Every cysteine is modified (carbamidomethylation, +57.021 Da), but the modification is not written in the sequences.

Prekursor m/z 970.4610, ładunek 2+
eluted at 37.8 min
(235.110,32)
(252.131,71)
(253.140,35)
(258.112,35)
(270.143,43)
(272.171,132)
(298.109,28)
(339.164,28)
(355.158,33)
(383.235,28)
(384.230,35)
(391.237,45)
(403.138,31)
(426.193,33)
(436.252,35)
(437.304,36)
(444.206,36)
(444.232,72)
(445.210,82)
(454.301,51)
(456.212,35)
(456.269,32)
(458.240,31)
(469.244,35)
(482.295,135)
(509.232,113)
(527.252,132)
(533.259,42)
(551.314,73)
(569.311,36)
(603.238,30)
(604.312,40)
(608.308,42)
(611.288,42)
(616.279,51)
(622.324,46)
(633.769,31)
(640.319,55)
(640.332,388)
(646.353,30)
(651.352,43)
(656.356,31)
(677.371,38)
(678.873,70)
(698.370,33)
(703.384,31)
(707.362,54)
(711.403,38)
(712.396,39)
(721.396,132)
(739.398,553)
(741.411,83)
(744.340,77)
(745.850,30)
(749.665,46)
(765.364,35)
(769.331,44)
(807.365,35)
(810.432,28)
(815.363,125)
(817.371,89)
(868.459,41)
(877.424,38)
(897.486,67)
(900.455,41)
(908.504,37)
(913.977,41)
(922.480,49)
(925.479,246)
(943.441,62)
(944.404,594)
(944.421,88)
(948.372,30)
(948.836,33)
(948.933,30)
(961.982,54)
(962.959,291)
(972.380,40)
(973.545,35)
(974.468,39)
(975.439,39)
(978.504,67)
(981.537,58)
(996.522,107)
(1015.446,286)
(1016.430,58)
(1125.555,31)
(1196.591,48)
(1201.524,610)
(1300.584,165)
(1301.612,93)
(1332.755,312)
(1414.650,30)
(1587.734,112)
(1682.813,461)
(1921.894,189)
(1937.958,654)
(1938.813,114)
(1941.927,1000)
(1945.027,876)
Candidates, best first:
  ADAPATLVWAEAQDGGDPR (99%)
Modified residues: none
Calculated monoisotopic mass: 1938.9072 Da
Intensity explained: 43%
Bond coverage: 13 of 18
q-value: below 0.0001
Protein's organism: Caulobacter vibrioides
Order taken from the database: A1-D2, D14-D17, P18-R19
Marked peaks:
y2	272.171
y6	616.279
y7	744.340
y8	815.363
y9	944.404
y10	1015.446
y11	1201.524
y12	1300.584
y16	1682.813
y17^2+	877.424
b3	258.112
b4	355.158
b5	426.193
b6	527.252
b7	640.332
b8	739.398
b9	925.479
b10	996.522
b11	1125.555
b12	1196.591
b6-H2O	509.232
b7-H2O	622.324
b8-H2O	721.396
b10-H2O	978.504
a8	711.403
a9	897.486
internal-PAT	270.143
internal-PATLV	482.295

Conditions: Sample source (organism): Caulobacter vibrioides NA1000. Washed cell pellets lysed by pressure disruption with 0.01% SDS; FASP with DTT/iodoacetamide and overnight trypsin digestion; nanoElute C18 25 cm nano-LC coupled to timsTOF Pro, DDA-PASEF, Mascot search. Protease used: trypsin. The spectra were recorded on timsTOF Pro.